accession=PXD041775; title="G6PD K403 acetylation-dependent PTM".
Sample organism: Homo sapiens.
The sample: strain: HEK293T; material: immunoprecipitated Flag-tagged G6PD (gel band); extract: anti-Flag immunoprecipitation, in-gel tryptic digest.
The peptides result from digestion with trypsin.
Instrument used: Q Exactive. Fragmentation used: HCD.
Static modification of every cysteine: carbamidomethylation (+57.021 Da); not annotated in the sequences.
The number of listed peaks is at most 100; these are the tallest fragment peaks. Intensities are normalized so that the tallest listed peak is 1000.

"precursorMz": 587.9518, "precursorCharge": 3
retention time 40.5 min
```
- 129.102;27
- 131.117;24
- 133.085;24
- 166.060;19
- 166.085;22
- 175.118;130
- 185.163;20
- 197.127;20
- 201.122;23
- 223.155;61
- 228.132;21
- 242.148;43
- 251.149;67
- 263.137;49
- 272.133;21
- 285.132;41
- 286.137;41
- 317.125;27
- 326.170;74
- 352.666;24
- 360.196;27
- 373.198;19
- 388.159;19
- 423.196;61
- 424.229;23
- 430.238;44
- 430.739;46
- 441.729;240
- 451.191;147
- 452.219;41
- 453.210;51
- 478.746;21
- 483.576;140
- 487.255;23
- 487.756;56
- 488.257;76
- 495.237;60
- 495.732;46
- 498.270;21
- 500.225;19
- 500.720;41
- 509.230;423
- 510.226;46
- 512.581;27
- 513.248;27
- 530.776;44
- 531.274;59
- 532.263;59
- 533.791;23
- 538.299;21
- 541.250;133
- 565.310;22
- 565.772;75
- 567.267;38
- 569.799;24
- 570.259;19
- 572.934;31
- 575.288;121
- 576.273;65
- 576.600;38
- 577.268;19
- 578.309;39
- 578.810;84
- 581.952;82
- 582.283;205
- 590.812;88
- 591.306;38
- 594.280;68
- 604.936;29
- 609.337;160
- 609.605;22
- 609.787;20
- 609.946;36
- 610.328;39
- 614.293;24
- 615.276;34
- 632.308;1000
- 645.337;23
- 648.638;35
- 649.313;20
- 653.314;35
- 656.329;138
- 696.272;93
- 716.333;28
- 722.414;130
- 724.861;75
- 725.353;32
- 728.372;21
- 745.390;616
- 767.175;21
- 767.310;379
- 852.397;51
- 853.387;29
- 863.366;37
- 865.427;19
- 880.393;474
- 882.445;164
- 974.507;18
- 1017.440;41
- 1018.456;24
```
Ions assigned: [(175.118, "y1"), (360.196, "y3"), (488.257, "y4"), (575.288, "y5"), (632.308, "y6"), (745.390, "y7"), (373.198, "y7^2"), (882.445, "y8"), (441.729, "y8^2"), (498.270, "y9^2"), (533.791, "y10^2"), (228.132, "b2"), (452.219, "b4"), (696.272, "b6"), (767.310, "b7"), (880.393, "b8"), (1017.440, "b9"), (509.230, "b9^2"), (565.772, "b10^2"), (594.280, "b11^2"), (272.133, "y2-NH3"), (614.293, "y6-H2O"), (615.276, "y6-NH3"), (728.372, "y7-NH3"), (865.427, "y8-NH3"), (863.366, "b8-NH3"), (500.225, "b9-H2O^2"), (500.720, "b9-NH3^2"), (424.229, "a4"), (852.397, "a8"), (581.952, "prec-H2O^3"), (582.283, "prec-NH3^3"), (223.155, "internal LH-CO"), (251.149, "internal LH")]
Best hit: LNSHM[+15.9949]N[-17.0265]ALHLGSQANR
P(correct): 60%
Runners-up: LN[-17.0265]SHM[+15.9949]NALHLGSQANR (confidence 10%)
Neutral mass: 1760.834 Da